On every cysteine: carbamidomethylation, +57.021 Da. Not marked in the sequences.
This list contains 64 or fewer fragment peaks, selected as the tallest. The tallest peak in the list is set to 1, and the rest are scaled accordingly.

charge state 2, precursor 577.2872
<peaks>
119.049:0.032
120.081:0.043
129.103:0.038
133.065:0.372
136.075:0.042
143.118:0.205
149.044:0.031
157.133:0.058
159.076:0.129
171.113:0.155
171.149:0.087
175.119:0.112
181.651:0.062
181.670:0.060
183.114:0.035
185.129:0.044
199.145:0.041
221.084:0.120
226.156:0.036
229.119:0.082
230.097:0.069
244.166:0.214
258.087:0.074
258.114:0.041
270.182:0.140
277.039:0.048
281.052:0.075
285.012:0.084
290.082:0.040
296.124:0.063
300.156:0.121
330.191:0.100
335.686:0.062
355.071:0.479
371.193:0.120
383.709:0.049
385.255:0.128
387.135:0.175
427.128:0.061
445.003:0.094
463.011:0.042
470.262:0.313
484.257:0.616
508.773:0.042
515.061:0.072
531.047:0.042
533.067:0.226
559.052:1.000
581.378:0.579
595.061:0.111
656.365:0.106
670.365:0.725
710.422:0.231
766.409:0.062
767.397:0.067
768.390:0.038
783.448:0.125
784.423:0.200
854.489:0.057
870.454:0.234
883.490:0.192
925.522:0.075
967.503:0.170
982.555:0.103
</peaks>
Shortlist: {"DAPCEPVPIR": "99%"}
Mods: only the fixed ones
Chemical formula: C49H80N14O16S
Precursor error: +0.1 ppm
Intensity explained: 25%
Cleavages seen: 6 of 9
Protein: Uracil phosphoribosyltransferase (upp, P9WFF3)
Protein positions: 46-55
Organism: Mycobacterium tuberculosis
Precursor neutral mass: 1152.560 Da
Stretches of unproven order: D1-A2, P6-V7, P8-I9
Identified fragments: y1 at 175.119; y3 at 385.255; y5 at 581.378; y6 at 710.422; y7 at 870.454; y8 at 967.503; y8^2 at 484.257; a2 at 159.076; internal-PCE at 387.135
Another precursor seems to contribute: AVVVQSVPEPK, charge 2, m/z 576.83; its peaks: b2 at 171.113; y2 at 244.166; b3 at 270.182; y4 at 470.262; y6 at 656.365; y7 at 784.423; y8 at 883.490; y9 at 982.555

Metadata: Organism: Mycobacterium tuberculosis H37Rv. Proteolysis was carried out with trypsin. Acquisition instrument: Orbitrap Eclipse.